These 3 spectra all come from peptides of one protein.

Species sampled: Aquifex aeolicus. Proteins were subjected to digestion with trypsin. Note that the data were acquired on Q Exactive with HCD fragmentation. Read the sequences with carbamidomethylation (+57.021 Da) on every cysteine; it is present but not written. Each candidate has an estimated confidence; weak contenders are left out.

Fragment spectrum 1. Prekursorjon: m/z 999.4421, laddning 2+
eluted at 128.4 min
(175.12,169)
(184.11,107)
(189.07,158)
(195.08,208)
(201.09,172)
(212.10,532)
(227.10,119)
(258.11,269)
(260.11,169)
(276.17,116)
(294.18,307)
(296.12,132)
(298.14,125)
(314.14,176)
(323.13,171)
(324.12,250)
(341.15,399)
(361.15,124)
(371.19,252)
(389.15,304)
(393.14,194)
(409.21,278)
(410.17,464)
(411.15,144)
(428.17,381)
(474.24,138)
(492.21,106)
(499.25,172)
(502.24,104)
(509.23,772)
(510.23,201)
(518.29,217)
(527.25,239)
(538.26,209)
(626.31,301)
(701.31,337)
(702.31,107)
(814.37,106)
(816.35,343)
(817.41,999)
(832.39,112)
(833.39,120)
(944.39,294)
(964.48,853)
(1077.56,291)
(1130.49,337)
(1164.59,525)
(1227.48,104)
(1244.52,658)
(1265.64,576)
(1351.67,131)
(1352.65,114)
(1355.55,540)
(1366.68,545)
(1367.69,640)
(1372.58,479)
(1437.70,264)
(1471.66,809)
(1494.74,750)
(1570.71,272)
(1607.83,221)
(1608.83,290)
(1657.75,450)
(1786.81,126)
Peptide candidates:
1. NPESVVQNWQDYEDFK (90%)
Annotation:
* 294.18 = y2
* 409.21 = y3
* 538.26 = y4
* 701.31 = y5
* 816.35 = y6
* 944.39 = y7
* 1130.49 = y8
* 1244.52 = y9
* 1372.58 = y10
* 1471.66 = y11
* 1570.71 = y12
* 1657.75 = y13
* 1786.81 = y14
* 212.10 = b2
* 341.15 = b3
* 428.17 = b4
* 527.25 = b5
* 626.31 = b6
* 1227.48 = y9-NH3
* 1355.55 = y10-NH3
* 195.08 = b2-NH3
* 323.13 = b3-H2O
* 324.12 = b3-NH3
* 410.17 = b4-H2O
* 411.15 = b4-NH3
* 509.23 = b5-H2O
* 510.23 = b5-NH3
* 184.11 = a2
* 499.25 = a5
* 227.10 = internal-PE
* 296.12 = internal-PES-H2O
* 314.14 = internal-PES

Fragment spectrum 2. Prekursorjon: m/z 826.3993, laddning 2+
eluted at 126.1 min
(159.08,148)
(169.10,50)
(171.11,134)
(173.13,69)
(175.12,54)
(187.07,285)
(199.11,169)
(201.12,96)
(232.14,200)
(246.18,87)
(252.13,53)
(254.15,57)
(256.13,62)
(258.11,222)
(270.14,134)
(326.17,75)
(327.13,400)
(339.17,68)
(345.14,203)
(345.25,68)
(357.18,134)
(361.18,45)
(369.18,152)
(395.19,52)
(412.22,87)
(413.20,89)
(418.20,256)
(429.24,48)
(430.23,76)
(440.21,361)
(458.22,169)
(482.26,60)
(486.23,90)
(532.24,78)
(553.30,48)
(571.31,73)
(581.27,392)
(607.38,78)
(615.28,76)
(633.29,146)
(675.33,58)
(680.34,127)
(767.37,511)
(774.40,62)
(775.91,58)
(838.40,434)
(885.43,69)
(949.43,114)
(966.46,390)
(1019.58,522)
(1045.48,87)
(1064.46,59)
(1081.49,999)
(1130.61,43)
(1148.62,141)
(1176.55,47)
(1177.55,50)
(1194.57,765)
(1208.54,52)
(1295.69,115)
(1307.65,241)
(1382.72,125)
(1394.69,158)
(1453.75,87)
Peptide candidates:
1. DAASLLDQASVYGEGR (99%)
Annotation:
* 175.12 = y1
* 232.14 = y2
* 361.18 = y3
* 418.20 = y4
* 581.27 = y5
* 680.34 = y6
* 767.37 = y7
* 838.40 = y8
* 966.46 = y9
* 1081.49 = y10
* 1194.57 = y11
* 1307.65 = y12
* 1394.69 = y13
* 187.07 = b2
* 258.11 = b3
* 345.14 = b4
* 458.22 = b5
* 571.31 = b6
* 885.43 = b9
* 949.43 = y9-NH3
* 1064.46 = y10-NH3
* 532.24 = y10-H2O 2+
* 1176.55 = y11-H2O
* 1177.55 = y11-NH3
* 327.13 = b4-H2O
* 440.21 = b5-H2O
* 553.30 = b6-H2O
* 159.08 = a2
* 430.23 = a5
* 173.13 = internal-SL-CO
* 201.12 = internal-SL
* 357.18 = internal-LDQ
* 429.24 = internal-SLLD

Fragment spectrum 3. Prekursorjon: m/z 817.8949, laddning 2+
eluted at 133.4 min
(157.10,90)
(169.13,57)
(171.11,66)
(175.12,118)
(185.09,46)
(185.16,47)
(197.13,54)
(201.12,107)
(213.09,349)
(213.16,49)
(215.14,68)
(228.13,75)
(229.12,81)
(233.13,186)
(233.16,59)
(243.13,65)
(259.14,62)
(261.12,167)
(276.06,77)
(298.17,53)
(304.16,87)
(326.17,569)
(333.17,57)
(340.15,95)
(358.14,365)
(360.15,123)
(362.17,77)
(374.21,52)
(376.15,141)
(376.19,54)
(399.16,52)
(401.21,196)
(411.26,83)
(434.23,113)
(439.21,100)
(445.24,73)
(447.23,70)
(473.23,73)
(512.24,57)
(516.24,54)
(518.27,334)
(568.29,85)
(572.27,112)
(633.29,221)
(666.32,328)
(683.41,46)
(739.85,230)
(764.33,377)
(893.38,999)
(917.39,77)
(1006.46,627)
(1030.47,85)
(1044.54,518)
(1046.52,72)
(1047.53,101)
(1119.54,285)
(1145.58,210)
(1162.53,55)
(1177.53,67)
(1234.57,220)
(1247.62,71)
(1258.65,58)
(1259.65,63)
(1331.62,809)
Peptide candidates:
1. GVFPDLIEMDAASNR (99%)
Annotation:
* 175.12 = y1
* 376.19 = y3
* 447.23 = y4
* 518.27 = y5
* 633.29 = y6
* 764.33 = y7
* 893.38 = y8
* 1006.46 = y9
* 1119.54 = y10
* 1234.57 = y11
* 1331.62 = y12
* 666.32 = y12 2+
* 739.85 = y13 2+
* 157.10 = b2
* 304.16 = b3
* 401.21 = b4
* 516.24 = b5
* 185.09 = internal-PD-CO
* 201.12 = internal-DL-CO
* 213.09 = internal-PD
* 215.14 = internal-IE-CO
* 229.12 = internal-DL
* 243.13 = internal-IE
* 326.17 = internal-PDL
* 360.15 = internal-FPD
* 568.29 = internal-PDLIE

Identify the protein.
DNA polymerase III subunit gamma/tau (dnaX, O67707).

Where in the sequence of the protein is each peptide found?
GVFPDLIEMDAASNR (85-99), DAASLLDQASVYGEGR (216-231), NPESVVQNWQDYEDFK (300-315).

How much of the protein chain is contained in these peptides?
Coverage 10% (47/473 residues).